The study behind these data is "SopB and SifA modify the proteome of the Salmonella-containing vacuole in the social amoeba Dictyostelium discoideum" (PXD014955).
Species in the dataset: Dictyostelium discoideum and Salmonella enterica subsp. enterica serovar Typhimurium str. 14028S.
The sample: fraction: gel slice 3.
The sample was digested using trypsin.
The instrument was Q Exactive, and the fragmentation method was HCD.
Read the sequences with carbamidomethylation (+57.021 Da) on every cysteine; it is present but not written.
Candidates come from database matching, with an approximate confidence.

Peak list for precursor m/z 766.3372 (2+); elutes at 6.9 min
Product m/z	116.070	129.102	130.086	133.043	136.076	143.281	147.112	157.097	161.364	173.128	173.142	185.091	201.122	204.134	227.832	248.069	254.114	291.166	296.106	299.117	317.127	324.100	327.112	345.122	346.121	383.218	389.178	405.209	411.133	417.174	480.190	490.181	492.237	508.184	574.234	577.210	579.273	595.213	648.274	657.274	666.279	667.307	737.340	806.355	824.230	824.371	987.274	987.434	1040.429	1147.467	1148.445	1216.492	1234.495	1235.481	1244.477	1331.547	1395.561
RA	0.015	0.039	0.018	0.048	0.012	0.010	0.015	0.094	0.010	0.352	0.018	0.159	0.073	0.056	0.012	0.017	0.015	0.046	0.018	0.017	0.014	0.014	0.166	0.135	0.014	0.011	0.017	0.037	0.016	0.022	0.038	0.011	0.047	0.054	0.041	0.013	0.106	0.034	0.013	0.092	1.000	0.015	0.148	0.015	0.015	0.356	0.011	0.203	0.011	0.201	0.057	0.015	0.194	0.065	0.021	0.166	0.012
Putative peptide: SLPSCYSASSSNSGK [99%]
PTMs: only the fixed ones
Formula: C61H98N18O26S
Monoisotopic mass: 1530.6620 Da
Error: -1.4 ppm
Matched intensity: 90%
Cleavages seen: 12 of 14
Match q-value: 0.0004
Species: Dictyostelium discoideum
Neutral mass: 1530.660 Da
Fragment annotation: 666.279 = y13²⁺, 824.371 = y9, 173.128 = a2, 987.434 = y10, 1147.467 = y11, 1234.495 = y12, 327.112 = internal PSC-H2O, 1331.547 = y13, 185.091 = internal PS, 737.340 = y8, 345.122 = internal PSC, 579.273 = y6, 157.097 = internal PS-CO, 657.274 = y13-H2O²⁺, 201.122 = b2, 204.134 = y2, 508.184 = internal PSCY, 133.043 = imm. C(cam), 492.237 = y5, 291.166 = y3, 574.234 = y11²⁺, 129.102 = y1-H2O, 405.209 = y4, 595.213 = internal PSCYS, 130.086 = y1-NH3, 296.106 = internal CY-CO, 248.069 = internal SC, 411.133 = internal SCY, 1216.492 = y12-H2O, 147.112 = y1, 806.355 = y9-H2O, 324.100 = internal CY, 136.076 = imm. Y, 1040.429 = b10